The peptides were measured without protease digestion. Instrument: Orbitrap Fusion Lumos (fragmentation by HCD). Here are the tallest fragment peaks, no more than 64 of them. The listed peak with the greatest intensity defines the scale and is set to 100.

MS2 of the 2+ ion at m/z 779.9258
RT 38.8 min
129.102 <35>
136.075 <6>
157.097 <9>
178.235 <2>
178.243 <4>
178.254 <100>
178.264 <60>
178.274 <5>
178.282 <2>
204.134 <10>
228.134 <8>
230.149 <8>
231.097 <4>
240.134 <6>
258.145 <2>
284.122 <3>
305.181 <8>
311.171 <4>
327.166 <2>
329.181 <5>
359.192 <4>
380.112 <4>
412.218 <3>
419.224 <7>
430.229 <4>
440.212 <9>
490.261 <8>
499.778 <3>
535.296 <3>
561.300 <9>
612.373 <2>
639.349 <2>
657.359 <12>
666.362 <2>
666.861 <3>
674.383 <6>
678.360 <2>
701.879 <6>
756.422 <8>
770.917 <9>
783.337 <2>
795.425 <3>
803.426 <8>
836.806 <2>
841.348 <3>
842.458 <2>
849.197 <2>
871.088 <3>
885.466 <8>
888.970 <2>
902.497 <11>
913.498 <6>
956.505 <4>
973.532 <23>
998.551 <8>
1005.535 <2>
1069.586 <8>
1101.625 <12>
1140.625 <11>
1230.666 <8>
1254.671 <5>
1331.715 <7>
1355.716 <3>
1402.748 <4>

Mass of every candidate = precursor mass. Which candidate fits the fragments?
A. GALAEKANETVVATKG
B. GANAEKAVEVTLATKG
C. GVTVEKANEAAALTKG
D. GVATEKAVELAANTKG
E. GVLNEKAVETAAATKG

Result: D, GVATEKAVELAANTKG. Ion matches (b and y): 5 for A, 5 for B, 9 for C, 29 for D and 8 for E.

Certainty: 99%
Peak identities: a2 at 129.10, b2 at 157.10, y2 at 204.13, b3 at 228.13, TK internal at 230.15, TE internal at 231.10, EK-18 internal at 240.13, EK internal at 258.15, y3 at 305.18, b4-18 at 311.17, b4 at 329.18, TEK internal at 359.19, y4 at 419.22, ATEK internal at 430.23, b5-18 at 440.21, y5 at 490.26, b10^2+ at 499.78, b11^2+ at 535.30, y6 at 561.30, b7-18 at 639.35, b7 at 657.36, y13^2+ at 666.36, y13^2+ 13C at 666.86, y7 at 674.38, b14^2+ at 678.36, y14^2+ at 701.88, b8 at 756.42, p-18^2+ at 770.92, y8 at 803.43, b9 at 885.47, y9 at 902.50, y10-17 at 956.51, y10 at 973.53, b10 at 998.55, b11 at 1069.59, y11 at 1101.63, b12 at 1140.63, y12 at 1230.67, b13 at 1254.67, y13 at 1331.72, b14 at 1355.72, y14 at 1402.75